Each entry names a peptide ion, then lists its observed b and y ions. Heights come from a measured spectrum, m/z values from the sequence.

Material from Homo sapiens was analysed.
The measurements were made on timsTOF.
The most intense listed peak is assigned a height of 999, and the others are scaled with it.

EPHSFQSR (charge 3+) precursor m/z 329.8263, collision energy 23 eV
[262.151, 671] y2,[364.162, 641] b3,[381.188, 865] y6^2,[390.210, 462] y3,[429.714, 999] y7^2,[537.278, 693] y4,[598.262, 447] b5,[624.310, 701] y5,[761.369, 492] y6

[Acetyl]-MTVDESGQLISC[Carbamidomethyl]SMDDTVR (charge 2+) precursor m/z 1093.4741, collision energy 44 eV
[375.235, 959] y3,[489.201, 519] b4,[490.262, 519] y4,[605.289, 619] y5,[618.244, 370] b5,[705.276, 979] b6,[736.329, 909] y6,[762.297, 410] b7,[823.361, 829] y7,[890.356, 759] b8
[983.392, 290] y8,[1003.440, 999] b9,[1070.424, 859] y9,[1116.524, 539] b10,[1183.508, 769] y10,[1296.592, 330] y11,[1363.587, 849] b12,[1424.651, 529] y12,[1481.672, 350] y13,[1568.704, 509] y14

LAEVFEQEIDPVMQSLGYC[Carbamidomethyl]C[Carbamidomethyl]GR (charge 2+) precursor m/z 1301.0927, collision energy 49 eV
[552.202, 366] y4,[772.286, 762] y6,[817.409, 854] b7,[885.371, 999] y7,[946.452, 572] b8,[972.403, 663] y8,[1059.536, 374] b9,[1174.563, 465] b10,[1427.623, 519] y12,[1655.734, 519] y14

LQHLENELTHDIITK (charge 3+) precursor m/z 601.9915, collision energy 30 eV
[242.150, 424] b2,[248.160, 531] y2,[311.171, 376] b5^2,[361.245, 472] y3,[363.711, 479] y6^2,[379.209, 192] b3,[414.235, 339] y7^2,[470.777, 391] y8^2,[474.329, 240] y4,[489.256, 277] b8^2
[535.298, 369] y9^2,[589.356, 277] y5,[592.320, 277] y10^2,[621.336, 192] b5,[656.841, 999] y11^2,[665.823, 203] b11^2,[713.383, 487] y12^2,[722.365, 229] b12^2,[726.414, 184] y6,[735.378, 114] b6
[781.912, 476] y13^2,[827.462, 347] y7,[829.431, 199] b14^2,[845.942, 383] y14^2,[864.421, 206] b7,[940.546, 424] y8,[977.505, 446] b8,[1069.589, 247] y9,[1078.553, 147] b9,[1312.674, 181] y11

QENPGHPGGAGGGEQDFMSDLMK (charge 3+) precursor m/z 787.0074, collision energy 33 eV
[258.108, 371] b2,[278.153, 273] y2,[297.152, 412] y5^2,[372.151, 579] b3,[391.237, 273] y3,[473.212, 534] b10^2,[493.720, 241] y8^2,[501.723, 534] b11^2,[506.264, 599] y4,[530.234, 616] b12^2
[557.749, 738] y9^2,[558.745, 387] b13^2,[593.296, 510] y5,[622.270, 351] y10^2,[623.266, 546] b14^2,[650.781, 436] y11^2,[663.284, 709] b6,[679.292, 534] y12^2,[687.295, 342] b15^2,[724.337, 999] y6
[743.321, 424] y14^2,[744.809, 294] b16^2,[800.343, 400] y16^2,[817.359, 351] b8,[818.343, 412] b17^2,[848.869, 473] y17^2,[871.405, 775] y7,[874.380, 200] b9,[917.398, 171] y18^2,[945.417, 249] b10
[945.909, 188] y19^2,[986.432, 412] y8,[994.435, 563] y20^2,[1002.439, 122] b11,[1051.457, 367] y21^2,[1059.460, 196] b12,[1114.491, 253] y9,[1115.978, 351] y22^2,[1116.482, 212] b13,[1243.533, 122] y10
[1245.524, 351] b14,[1357.576, 363] y12,[1414.598, 249] y13,[1696.731, 571] y17

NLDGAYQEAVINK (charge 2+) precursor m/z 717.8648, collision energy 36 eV
[228.134, 451] b2,[261.156, 999] y2,[343.161, 262] b3,[374.240, 563] y3,[400.183, 309] b4,[471.220, 567] b5,[473.308, 370] y4,[634.283, 289] b6,[673.388, 451] y6,[762.342, 208] b7
[801.446, 150] y7,[891.384, 262] b8,[962.421, 170] b9,[964.510, 656] y8,[1035.547, 181] y9,[1061.490, 154] b10,[1092.568, 251] y10,[1174.574, 108] b11,[1207.595, 96] y11,[1288.617, 274] b12

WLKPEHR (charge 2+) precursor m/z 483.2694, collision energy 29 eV
[300.171, 180] b2,[312.178, 366] y2,[441.220, 81] y3,[538.273, 999] y4,[654.361, 131] b5,[666.368, 728] y5,[779.452, 180] y6,[791.420, 105] b6

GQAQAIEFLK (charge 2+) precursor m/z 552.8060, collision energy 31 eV
[257.124, 157] b3,[260.197, 202] y2,[407.265, 242] y3,[536.308, 231] y4,[569.304, 99] b6,[649.392, 469] y5,[698.347, 198] b7,[720.429, 999] y6,[845.415, 103] b8,[848.488, 198] y7
[919.525, 541] y8,[958.499, 119] b9

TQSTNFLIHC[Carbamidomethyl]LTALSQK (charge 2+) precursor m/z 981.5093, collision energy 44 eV
[362.203, 795] y3,[532.236, 856] b5,[546.325, 999] y5,[647.372, 632] y6,[679.305, 958] b6,[792.389, 652] b7,[905.473, 296] b8,[920.487, 703] y8,[1057.546, 316] y9,[1170.630, 500] y10
[1315.646, 591] b11,[1416.694, 632] b12

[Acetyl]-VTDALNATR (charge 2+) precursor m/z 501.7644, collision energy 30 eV
[347.204, 156] y3,[358.161, 397] b3,[461.247, 447] y4,[574.331, 999] y5,[645.368, 883] y6,[727.362, 487] b7,[760.395, 492] y7,[861.442, 703] y8

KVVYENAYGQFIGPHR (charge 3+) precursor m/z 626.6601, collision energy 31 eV
[312.178, 111] y2,[327.239, 155] b3,[363.706, 404] y6^2,[402.716, 488] b7^2,[409.231, 230] y3,[456.246, 311] y8^2,[466.252, 601] y4,[490.302, 224] b4,[537.778, 290] y9^2,[573.296, 194] y10^2
[576.788, 344] b10^2,[579.336, 999] y5,[619.345, 263] b5,[630.318, 281] y11^2,[650.322, 138] b11^2,[694.839, 362] y12^2,[706.864, 281] b12^2,[726.405, 239] y6,[733.388, 332] b6,[735.375, 117] b13^2
[776.371, 329] y13^2,[804.425, 640] b7,[825.905, 305] y14^2,[854.463, 161] y7,[875.439, 200] y15^2,[911.485, 332] y8,[967.488, 281] b8,[1024.510, 230] b9,[1074.548, 174] y9,[1145.585, 126] y10
[1152.568, 290] b10,[1299.637, 188] b11,[1388.671, 197] y12

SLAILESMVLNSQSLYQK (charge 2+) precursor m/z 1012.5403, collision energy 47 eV
[272.160, 333] b3,[275.171, 268] y2,[385.245, 443] b4,[438.235, 999] y3,[498.329, 374] b5,[551.319, 707] y4,[627.371, 483] b6,[638.351, 357] y5,[714.403, 235] b7,[766.409, 219] y6
[845.444, 837] b8,[853.441, 430] y7,[944.512, 134] b9,[967.484, 873] y8,[1057.596, 240] b10,[1080.568, 357] y9,[1171.639, 191] b11,[1179.637, 589] y10,[1258.671, 219] b12,[1310.677, 264] y11
[1397.709, 617] y12,[1473.762, 171] b14,[1526.752, 93] y13,[1639.836, 223] y14

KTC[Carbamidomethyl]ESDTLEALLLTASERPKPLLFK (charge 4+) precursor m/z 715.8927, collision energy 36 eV
[294.181, 134] y2,[407.265, 83] y3,[411.669, 125] b7^2,[468.211, 218] b8^2,[519.223, 65] b4,[520.349, 57] y4,[532.732, 218] b9^2,[568.250, 74] b10^2,[606.255, 42] b5,[607.866, 79] y10^2
[617.402, 50] y5,[624.792, 143] b11^2,[643.385, 208] y11^2,[681.334, 145] b12^2,[693.909, 346] y12^2,[721.282, 140] b6,[737.877, 152] b13^2,[750.451, 999] y13^2,[788.400, 105] b14^2,[806.993, 397] y14^2
[822.330, 234] b7,[842.550, 80] y7,[863.535, 147] y15^2,[899.053, 111] y16^2,[935.414, 102] b8,[963.575, 338] y17^2,[998.651, 99] y8,[1020.117, 96] y18^2,[1058.533, 86] b19^2,[1064.456, 156] b9
[1122.581, 42] b20^2,[1135.494, 150] b10,[1248.578, 72] b11,[1285.763, 35] y11,[1361.662, 95] b12,[1499.894, 54] y13